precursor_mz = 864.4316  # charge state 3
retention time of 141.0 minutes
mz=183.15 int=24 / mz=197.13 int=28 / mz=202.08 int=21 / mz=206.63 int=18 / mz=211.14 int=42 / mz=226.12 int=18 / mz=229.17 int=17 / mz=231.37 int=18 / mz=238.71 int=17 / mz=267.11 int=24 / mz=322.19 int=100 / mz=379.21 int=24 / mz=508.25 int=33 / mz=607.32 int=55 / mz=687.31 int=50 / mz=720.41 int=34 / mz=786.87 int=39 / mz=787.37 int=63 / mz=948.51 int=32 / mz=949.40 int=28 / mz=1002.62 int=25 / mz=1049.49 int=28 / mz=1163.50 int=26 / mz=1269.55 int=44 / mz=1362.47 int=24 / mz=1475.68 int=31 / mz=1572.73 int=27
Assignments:
y_2 322.19
b_6 607.32
y_5 687.31
y_13^2+ 786.87
b_7 720.41
b_5 508.25
b_9 948.51
y_12 1475.68
y_7 949.40
y_13 1572.73
y_9 1163.50
int(HE) 267.11
b_4 379.21
Possible peptides:
  LAGHEVLIDAPPSKDVFDYSDFR 99%
Theoretical neutral mass: 2590.2704 Da | Error: +1.0 ppm | Explained intensity: 57% | Cleavages seen: 11 of 22 | From protein: HD/PDEase domain-containing protein (CT1906, Q8KB83) | Taxon: Chlorobaculum tepidum | Order not fixed by the main ion series: L1-H4, I8-D9, P12-K14, D15-V16, F17-D18, Y19-D21, F22-R23

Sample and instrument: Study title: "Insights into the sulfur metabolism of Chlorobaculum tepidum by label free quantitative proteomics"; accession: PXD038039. This one is from Chlorobaculum tepidum TLS. Sample details: material: whole cell lysate; time: 40 hours post incubation. For digestion, trypsin was used. Method used for fragmentation: HCD.